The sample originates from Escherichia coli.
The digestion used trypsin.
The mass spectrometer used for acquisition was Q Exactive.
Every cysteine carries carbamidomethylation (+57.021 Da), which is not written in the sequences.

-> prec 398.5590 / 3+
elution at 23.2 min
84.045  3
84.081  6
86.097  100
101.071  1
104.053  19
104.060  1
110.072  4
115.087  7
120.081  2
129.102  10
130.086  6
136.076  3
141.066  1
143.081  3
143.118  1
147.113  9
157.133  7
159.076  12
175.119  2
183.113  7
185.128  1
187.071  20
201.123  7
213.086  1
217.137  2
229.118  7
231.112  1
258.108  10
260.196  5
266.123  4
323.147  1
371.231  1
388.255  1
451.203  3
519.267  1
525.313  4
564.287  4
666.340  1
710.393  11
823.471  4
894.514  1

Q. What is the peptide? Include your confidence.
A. LDAALGQHQIK (high)

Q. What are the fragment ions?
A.
86.10 imm. L/I
187.07 int. DA
159.08 int. DA-CO
710.39 y6
258.11 int. DAA
129.10 y1-H2O
147.11 y1
201.12 a2
157.13 int. AL-CO
115.09 int. AA-CO
229.12 b2
84.08 imm. K-NH3
130.09 y1-NH3
260.20 y2
110.07 imm. H
525.31 y4
266.12 int. QH
823.47 y7
84.05 imm. Q-NH3
451.20 int. GQHQ
143.08 int. AA
371.23 y3-NH3
388.26 y3
323.15 int. GQH
185.13 int. AL
101.07 imm. Q
894.51 y8

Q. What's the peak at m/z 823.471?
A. That peak, m/z 823.471, is y7: the last 7 residues (LGQHQIK), charge 1+.